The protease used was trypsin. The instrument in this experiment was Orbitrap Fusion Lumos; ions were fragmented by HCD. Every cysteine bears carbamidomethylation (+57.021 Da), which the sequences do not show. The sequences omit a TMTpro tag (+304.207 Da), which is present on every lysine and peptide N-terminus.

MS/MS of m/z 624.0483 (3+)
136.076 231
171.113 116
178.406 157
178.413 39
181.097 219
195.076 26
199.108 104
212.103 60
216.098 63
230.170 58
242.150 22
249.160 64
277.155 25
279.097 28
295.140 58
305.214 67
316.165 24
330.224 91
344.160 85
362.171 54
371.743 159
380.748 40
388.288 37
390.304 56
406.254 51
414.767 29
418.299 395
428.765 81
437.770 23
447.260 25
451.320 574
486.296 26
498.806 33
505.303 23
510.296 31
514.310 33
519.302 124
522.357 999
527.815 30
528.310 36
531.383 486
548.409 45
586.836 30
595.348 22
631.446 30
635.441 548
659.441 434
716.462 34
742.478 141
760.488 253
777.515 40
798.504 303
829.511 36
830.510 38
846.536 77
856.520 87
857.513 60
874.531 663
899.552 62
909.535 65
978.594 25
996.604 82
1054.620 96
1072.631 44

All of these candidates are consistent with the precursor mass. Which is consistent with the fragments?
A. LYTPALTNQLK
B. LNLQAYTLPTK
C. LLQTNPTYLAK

C.

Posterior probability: 99%
Fragment annotation:
imm Y 136.076
PT-CO internal 171.113
PT-H2O internal 181.097
PT internal 199.108
NP internal 212.103
TN internal 216.098
LQ internal 242.150
YL-CO internal 249.160
YL internal 277.155
whole tag 305.214
PTY-H2O internal 344.160
PTY internal 362.171
a1 390.304
b1 418.299
y1 451.320
y6^2 498.806
y2 522.357
b2 531.383
a3 631.446
y3 635.441
b3 659.441
b4-H2O 742.478
b4 760.488
y4 798.504
a5 846.536
b5-H2O 856.520
b5-NH3 857.513
b5 874.531
y5 899.552
y6-H2O 978.594
y6 996.604
b7-H2O 1054.620
b7 1072.631